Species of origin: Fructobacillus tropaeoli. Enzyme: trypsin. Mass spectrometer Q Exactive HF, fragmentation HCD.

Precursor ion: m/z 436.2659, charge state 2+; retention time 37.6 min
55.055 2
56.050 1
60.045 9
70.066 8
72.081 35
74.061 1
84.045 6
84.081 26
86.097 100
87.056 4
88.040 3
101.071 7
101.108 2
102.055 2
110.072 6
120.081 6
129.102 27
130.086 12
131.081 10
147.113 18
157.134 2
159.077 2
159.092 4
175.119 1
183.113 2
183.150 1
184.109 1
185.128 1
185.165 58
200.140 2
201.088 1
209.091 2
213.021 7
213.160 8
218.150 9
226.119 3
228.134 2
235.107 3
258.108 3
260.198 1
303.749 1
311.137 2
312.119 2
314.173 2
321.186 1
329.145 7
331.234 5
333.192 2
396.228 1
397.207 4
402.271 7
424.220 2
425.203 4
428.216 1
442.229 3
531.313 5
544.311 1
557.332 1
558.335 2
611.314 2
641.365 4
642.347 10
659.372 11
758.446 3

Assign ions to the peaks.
{"147.113": "y1 +K", "218.150": "y2 +A", "331.234": "y3 +L", "402.271": "y4 +A", "531.313": "y5 +E", "659.372": "y6 +Q", "758.446": "y7 +V", "213.160": "b2 +LV", "129.102": "y1-H2O", "130.086": "y1-NH3", "200.140": "y2-H2O", "641.365": "y6-H2O", "642.347": "y6-NH3", "321.186": "y6-H2O++", "185.165": "a2", "157.134": "internal AL-CO", "185.128": "internal AL", "201.088": "internal EA", "228.134": "internal VQ", "258.108": "internal QE", "311.137": "internal QEA-H2O", "314.173": "internal EAL", "329.145": "internal QEA", "428.216": "internal VQEA", "442.229": "internal QEAL", "72.081": "V immonium", "84.045": "E-H2O immonium", "84.081": "K-NH3 immonium", "86.097": "L/I immonium", "101.071": "Q immonium", "101.108": "K immonium", "102.055": "E immonium"}

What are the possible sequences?
#1 LVQEALAK | 0.99

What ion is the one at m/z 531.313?
Peak m/z 531.313 -> y5: the last 5 residues (EALAK), charge 1+.

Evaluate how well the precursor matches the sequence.
The computed m/z is 436.2660; the error is therefore -0.3 ppm.

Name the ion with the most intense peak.
At m/z 86.097 the ion is L/I immonium, which denotes the immonium ion of leucine or isoleucine.